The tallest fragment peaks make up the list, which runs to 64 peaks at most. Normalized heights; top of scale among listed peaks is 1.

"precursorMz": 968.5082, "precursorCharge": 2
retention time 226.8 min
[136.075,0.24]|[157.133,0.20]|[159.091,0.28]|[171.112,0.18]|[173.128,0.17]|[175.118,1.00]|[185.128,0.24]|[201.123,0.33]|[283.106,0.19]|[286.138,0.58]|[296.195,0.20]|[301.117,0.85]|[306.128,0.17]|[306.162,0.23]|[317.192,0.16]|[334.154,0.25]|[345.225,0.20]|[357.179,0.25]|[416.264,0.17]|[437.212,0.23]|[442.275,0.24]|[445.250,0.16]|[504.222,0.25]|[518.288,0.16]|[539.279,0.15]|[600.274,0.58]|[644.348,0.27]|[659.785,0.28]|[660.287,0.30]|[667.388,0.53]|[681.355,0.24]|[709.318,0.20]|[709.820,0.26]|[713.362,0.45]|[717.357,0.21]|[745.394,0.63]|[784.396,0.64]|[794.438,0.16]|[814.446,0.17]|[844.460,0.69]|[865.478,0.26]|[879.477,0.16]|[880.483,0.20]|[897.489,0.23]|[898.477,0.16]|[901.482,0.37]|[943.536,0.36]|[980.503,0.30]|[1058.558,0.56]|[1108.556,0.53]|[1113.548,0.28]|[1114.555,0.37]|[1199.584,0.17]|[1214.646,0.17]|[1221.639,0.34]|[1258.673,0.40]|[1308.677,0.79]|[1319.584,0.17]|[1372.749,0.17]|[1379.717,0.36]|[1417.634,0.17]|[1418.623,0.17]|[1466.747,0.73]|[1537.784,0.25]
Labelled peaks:
| m/z | ion |
|---|---|
| 136.075 | imm(Y) |
| 171.112 | b2 |
| 175.118 | y1 |
| 286.138 | b3 |
| 357.179 | int(LQD) |
| 518.288 | y4 |
| 539.279 | b6-H2O |
| 681.355 | y5 |
| 794.438 | y6 |
| 865.478 | y7 |
| 980.503 | y8 |
| 1108.556 | y9 |
| 1221.639 | y10 |
| 1308.677 | y11 |
| 1379.717 | y12 |
| 1466.747 | y13 |
| 1537.784 | y14 |
Assignment: GLDLASASLQDALYELTR, very high, 99%
Mods: none; Elemental formula: C84H138N22O30; Intensity explained: 32%; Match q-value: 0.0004; Neutral mass: 1935.002 Da; Stretches of unproven order: G1-L2, E15-T17

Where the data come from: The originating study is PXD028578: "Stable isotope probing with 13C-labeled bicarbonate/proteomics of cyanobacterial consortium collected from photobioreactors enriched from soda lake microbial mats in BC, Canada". Sample from Phormidium sp. OSCR. The sample: material: cell pellet; treatment: 13C-bicarbonate (2% 13C); setting: stirred photobioreactor, 16:8 h light:dark. Proteolysis: trypsin. Data were collected with HCD fragmentation on Q Exactive.